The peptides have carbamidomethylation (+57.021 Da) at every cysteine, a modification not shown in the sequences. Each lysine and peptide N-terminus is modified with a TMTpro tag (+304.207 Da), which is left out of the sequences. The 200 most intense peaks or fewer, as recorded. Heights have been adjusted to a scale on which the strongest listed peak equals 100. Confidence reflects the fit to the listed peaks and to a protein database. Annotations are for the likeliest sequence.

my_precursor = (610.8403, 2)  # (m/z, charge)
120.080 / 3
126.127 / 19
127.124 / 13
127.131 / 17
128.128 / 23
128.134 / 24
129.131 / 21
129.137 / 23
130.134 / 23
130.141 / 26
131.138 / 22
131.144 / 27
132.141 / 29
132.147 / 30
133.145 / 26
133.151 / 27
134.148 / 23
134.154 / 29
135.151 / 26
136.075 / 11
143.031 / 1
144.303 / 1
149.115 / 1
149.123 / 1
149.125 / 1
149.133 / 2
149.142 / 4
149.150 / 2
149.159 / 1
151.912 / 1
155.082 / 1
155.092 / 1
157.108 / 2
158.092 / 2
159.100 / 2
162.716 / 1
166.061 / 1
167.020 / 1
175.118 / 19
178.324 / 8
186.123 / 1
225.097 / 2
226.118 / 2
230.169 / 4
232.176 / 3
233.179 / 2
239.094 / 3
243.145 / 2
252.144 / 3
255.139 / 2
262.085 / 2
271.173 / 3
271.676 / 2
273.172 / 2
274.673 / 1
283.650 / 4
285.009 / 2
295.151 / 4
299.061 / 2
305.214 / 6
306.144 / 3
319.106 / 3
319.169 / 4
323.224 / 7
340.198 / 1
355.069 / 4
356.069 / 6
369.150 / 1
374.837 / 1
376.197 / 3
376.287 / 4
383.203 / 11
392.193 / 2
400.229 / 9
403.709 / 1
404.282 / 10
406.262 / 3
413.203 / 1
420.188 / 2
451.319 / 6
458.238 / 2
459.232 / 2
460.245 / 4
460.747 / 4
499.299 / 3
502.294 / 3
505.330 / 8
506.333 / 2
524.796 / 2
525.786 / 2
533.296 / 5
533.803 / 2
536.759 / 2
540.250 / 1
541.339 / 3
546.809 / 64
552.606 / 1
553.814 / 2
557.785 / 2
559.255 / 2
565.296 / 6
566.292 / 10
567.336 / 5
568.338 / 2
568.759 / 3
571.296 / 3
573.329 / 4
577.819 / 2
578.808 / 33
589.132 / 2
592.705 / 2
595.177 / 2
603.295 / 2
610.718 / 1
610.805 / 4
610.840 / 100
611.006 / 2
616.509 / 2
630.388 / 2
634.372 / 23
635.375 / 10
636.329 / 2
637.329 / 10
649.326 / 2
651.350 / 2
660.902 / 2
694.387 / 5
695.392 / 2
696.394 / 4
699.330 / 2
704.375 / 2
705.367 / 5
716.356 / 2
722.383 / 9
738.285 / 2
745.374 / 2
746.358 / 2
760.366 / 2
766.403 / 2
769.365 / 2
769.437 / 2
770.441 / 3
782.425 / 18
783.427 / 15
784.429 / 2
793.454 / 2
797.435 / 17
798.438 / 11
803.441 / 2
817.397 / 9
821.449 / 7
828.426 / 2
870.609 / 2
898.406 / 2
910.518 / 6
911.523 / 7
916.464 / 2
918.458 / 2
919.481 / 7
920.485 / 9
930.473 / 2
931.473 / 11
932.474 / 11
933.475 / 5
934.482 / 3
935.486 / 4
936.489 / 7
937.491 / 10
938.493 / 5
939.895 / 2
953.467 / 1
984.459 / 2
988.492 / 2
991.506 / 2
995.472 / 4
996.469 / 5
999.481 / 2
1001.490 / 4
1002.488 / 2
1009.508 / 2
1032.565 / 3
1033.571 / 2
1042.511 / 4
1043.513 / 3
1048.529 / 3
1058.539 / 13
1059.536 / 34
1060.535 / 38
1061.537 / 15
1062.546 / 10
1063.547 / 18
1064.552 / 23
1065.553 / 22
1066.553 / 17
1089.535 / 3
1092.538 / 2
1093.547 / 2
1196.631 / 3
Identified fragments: {"175.118": "y1 +R", "400.229": "y4 +PGA", "499.299": "y5 +V", "746.358": "y7 +CS", "817.397": "y8 +A", "404.282": "b1 +V", "722.383": "b4 +ACS", "821.449": "b5 +V", "157.108": "y1-H2O", "158.092": "y1-NH3", "383.203": "y4-NH3", "704.375": "b4-H2O", "803.441": "b5-H2O", "376.287": "a1", "694.387": "a4", "793.454": "a5", "610.840": "p++", "305.214": "cleaved tag", "126.127": "reporter", "127.124": "reporter", "127.131": "reporter", "128.128": "reporter", "128.134": "reporter", "129.131": "reporter", "129.137": "reporter", "130.134": "reporter", "130.141": "reporter", "131.138": "reporter", "131.144": "reporter", "132.141": "reporter", "132.147": "reporter", "133.145": "reporter", "133.151": "reporter", "134.148": "reporter", "134.154": "reporter", "135.151": "reporter", "695.392": "a4 isotope"}
Suggested sequence: VACSVPGAR
Conf.: 90%
Mods: only the fixed ones; Calculated mass: 1219.6668 Da; Order not fixed by the main ion series: C3-S4, P6-A8

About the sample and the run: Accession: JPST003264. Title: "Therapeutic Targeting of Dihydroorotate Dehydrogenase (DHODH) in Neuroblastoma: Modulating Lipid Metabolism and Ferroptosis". Derived from Homo sapiens. Experimental condition: strain: SK-N-BE(2)C; material: cells; medium: DMEM with 10% fetal bovine serum; mixed conditions: Regorafenib vs DMSO vehicle, DHODH shRNA knockdown vs LacZ control; fraction: fraction 7. Enzymatic digestion was performed using trypsin. Mass spectrometer Orbitrap Fusion Lumos, fragmentation HCD.